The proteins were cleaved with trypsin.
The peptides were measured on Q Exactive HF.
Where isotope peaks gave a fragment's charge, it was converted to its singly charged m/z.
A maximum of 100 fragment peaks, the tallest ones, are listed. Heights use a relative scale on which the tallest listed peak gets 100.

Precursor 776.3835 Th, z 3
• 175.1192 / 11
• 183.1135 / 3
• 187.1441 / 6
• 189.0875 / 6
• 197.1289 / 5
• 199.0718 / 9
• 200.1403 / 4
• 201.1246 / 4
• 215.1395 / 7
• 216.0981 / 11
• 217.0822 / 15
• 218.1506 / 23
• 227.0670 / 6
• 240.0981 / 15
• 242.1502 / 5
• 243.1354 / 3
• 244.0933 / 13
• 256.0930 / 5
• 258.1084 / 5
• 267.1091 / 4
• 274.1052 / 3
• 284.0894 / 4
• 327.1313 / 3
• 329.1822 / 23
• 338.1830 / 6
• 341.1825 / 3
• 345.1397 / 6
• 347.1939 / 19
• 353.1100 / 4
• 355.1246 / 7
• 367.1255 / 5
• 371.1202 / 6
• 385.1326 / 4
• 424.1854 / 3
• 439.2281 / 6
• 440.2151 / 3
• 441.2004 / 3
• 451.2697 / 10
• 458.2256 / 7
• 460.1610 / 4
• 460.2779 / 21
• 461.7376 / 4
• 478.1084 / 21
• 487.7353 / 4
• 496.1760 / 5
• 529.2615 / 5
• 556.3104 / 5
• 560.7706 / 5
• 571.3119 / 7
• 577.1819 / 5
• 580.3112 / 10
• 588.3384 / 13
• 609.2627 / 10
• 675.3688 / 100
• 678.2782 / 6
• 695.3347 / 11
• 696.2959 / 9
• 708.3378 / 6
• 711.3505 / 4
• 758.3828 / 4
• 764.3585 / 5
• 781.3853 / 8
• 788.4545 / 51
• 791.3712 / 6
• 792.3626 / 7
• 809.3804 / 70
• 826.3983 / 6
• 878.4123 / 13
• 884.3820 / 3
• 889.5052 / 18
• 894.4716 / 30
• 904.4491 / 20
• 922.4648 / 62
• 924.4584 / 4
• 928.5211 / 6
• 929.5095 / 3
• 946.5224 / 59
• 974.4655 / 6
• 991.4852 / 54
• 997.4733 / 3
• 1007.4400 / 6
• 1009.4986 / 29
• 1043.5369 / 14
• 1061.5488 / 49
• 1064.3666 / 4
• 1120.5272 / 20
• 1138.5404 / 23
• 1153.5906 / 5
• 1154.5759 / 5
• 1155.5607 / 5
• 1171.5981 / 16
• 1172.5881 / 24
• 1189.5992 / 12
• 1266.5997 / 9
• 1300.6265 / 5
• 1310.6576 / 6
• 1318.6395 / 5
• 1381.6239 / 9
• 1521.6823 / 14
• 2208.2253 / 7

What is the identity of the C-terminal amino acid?
K = lysine.

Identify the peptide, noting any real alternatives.
LTVHEDNLSEQDGTISQLEAK, probability 99%

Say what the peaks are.
218.1506: y2, 347.1939: y3, 460.2779: y4, 588.3384: y5, 675.3688: y6, 788.4545: y7, 889.5052: y8, 946.5224: y9, 1061.5488: y10, 1189.5992: y11, 1318.6395: y12, 215.1395: b2, 451.2697: b4, 580.3112: b5, 695.3347: b6, 809.3804: b7, 922.4648: b8, 461.7376: b8(2+), 1009.4986: b9, 1138.5404: b10, 1266.5997: b11, 1381.6239: b12, 200.1403: y2-H2O, 201.1246: y2-NH3, 329.1822: y3-H2O, 571.3119: y5-NH3, 928.5211: y9-H2O, 1043.5369: y10-H2O, 1171.5981: y11-H2O, 1172.5881: y11-NH3, 197.1289: b2-H2O, 791.3712: b7-H2O, 904.4491: b8-H2O, 991.4852: b9-H2O, 1120.5272: b10-H2O, 560.7706: b10-H2O(2+), 1521.6823: b14-H2O, 187.1441: a2, 781.3853: a7, 894.4716: a8, 189.0875: internal SE-CO, 199.0718: internal SE-H2O, 216.0981: internal SQ, 217.0822: internal SE, 240.0981: internal EQ-H2O, 242.1502: internal QL, 243.1354: internal LE, 244.0933: internal QD, 256.0930: internal DGT-H2O, 258.1084: internal EQ, 267.1091: internal HE, 274.1052: internal DGT, 327.1313: internal SEQ-H2O, 338.1830: internal TVH, 345.1397: internal SEQ, 458.2256: internal LSEQ, 496.1760: internal HEDN

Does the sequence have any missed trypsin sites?
It has none.

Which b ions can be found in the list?
b2, b4, b5, b6, b7, b8, b9, b10, b11 and b12.